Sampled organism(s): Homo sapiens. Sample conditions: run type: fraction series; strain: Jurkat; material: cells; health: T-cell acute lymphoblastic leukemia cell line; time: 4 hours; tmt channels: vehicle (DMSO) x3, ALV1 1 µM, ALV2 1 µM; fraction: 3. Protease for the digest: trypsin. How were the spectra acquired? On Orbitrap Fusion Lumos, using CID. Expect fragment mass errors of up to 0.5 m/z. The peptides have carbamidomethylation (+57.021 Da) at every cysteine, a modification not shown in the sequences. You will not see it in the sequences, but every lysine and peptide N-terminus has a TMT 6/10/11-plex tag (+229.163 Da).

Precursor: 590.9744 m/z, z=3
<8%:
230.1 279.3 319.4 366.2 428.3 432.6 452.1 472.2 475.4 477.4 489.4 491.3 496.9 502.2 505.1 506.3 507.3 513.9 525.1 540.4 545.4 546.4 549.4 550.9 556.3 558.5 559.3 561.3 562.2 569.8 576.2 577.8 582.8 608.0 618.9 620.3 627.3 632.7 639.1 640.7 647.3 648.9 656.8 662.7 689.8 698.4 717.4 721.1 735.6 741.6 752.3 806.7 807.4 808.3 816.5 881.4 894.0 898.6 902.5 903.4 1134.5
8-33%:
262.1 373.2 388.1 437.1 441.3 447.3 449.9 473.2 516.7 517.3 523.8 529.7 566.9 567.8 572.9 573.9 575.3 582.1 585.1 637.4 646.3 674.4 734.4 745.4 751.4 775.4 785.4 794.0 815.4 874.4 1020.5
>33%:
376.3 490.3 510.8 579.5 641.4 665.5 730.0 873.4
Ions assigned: 641.4 -> b_9^2, 490.3 -> y_2, 873.4 -> b_6, 376.3 -> y_1, 510.8 -> b_7^2, 637.4 -> y_3, 567.8 -> b_8^2, 449.9 -> y_5^2, 646.3 -> a_4, 751.4 -> y_4, 585.1 -> precursor-H2O^3, 373.2 -> b_5^2, 473.2 -> y_2-NH3, 674.4 -> b_4, 734.4 -> y_4-NH3, 437.1 -> b_6^2, 874.4 -> b_6 isotope, 745.4 -> b_5, 1020.5 -> b_7, 491.3 -> y_2 isotope, 559.3 -> b_3, 549.4 -> y_7^2, 735.6 -> y_4-NH3 isotope, 620.3 -> y_3-NH3, 1134.5 -> b_8, 898.6 -> y_5, 513.9 -> y_6^2, 752.3 -> y_4 isotope
First choice: AEEDAQFNFNK 0.99
PTMs: only the fixed ones | Elemental formula: C73[13C]8H121N17[15N]2O25 | Explained intensity: 49% | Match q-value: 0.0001 | Protein: Structural maintenance of chromosomes protein 1B (SMC1B, Q8NDV3) | Protein positions: 178-188 | Protein's organism: Homo sapiens | Neutral mass: 1769.901 Da